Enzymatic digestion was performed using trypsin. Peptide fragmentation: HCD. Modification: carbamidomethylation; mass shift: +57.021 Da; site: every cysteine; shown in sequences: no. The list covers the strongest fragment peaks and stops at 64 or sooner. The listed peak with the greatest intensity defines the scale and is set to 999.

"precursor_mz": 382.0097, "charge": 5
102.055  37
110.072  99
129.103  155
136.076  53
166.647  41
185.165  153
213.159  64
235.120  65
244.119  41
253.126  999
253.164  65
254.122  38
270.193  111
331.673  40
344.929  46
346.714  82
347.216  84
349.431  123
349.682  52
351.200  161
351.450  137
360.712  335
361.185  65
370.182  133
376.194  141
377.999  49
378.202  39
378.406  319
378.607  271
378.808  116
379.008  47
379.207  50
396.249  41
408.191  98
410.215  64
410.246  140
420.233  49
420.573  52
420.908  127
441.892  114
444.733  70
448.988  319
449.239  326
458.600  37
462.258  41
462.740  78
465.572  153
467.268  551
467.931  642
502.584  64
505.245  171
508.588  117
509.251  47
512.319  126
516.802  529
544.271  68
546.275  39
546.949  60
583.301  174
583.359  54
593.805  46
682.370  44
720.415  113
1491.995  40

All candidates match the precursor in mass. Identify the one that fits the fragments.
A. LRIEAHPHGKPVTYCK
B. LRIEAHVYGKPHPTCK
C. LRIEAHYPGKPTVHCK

Option B: LRIEAHVYGKPHPTCK. Match counts for b and y ions: 10 for A, 17 for B and 11 for C.

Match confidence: near certain, 99%
Annotated peaks:
y3 +TCK	408.19
y4 +P	505.25
y4²⁺	253.13
y6²⁺ +PH	370.18
y8²⁺ +GK	462.74
y9²⁺ +Y	544.27
y10²⁺ +V	593.81
y11³⁺ +H	441.89
y12³⁺ +A	465.57
y13³⁺ +E	508.59
b2 +LR	270.19
b4 +IE	512.32
b5 +A	583.36
b6 +H	720.42
b6²⁺	360.71
b7²⁺ +V	410.25
b12³⁺	467.93
y1-H2O	129.10
y4-H2O²⁺	244.12
b2-NH3	253.16
precursor-H2O⁵⁺	378.41
precursor-NH3⁵⁺	378.61
internal PH	235.12
internal GKPH	420.23
imm E	102.06
imm H	110.07
imm Y	136.08
precursor-NH3⁵⁺ iso1	378.81
precursor-NH3⁵⁺ iso2	379.01
precursor-NH3⁵⁺ iso3	379.21